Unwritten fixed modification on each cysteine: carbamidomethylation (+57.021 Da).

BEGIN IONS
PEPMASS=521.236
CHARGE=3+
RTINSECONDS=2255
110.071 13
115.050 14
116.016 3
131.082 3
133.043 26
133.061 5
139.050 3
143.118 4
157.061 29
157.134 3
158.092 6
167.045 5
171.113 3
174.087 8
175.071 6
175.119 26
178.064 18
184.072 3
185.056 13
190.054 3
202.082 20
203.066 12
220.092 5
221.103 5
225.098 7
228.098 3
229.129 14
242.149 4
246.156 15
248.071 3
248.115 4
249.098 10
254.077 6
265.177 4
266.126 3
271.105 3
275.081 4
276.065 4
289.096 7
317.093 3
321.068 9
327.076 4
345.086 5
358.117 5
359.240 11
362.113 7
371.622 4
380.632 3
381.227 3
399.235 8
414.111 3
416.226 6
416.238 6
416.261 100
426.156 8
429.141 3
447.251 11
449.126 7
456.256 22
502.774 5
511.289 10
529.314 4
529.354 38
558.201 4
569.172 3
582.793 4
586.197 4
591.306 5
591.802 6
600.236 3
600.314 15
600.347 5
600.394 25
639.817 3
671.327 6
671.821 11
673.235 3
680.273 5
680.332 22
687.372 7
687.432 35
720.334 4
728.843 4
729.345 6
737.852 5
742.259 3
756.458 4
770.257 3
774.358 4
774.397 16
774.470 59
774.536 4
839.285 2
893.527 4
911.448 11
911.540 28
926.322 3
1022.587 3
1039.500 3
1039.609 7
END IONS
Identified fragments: 175.119 [y1 +R]; 246.156 [y2 +A]; 359.240 [y3 +L]; 416.261 [y4 +G]; 265.177 [y5²⁺ +L]; 456.256 [y9²⁺]; 202.082 [b2 +SN]; 362.113 [b3 +C]; 158.092 [y1-NH3]; 229.129 [y2-NH3]; 399.235 [y4-NH3]; 447.251 [y9-H2O²⁺]; 184.072 [b2-H2O]; 185.056 [b2-NH3]; 345.086 [b3-NH3]; 429.141 [b7-NH3²⁺]; 174.087 [a2]; 242.149 [int. ALG]; 426.156 [int. CQH]; 449.126 [int. CCQ]; 110.071 [imm. H]; 133.043 [imm. C(cam)]
Hits:
- SNCCQHSSALGLAR as its M+1 isotope, probability 0.50
- SNCCQ[Deamidated]HSSALGLAR, probability 0.40
Protein match: Colipase (CLPS, P04118); Location: 42-55; Observed mass: 1560.686 Da (M+1 peak)

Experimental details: Species of origin: Homo sapiens. Sample conditions: clinical group: histologically normal; time: adult; material: pancreas; extract: SDS-PAGE gel protein fractionation; method: gel fractionation, LTQ Orbitrap Elite; fraction: 23. Protease for the digest: trypsin. Fragmentation was done with HCD.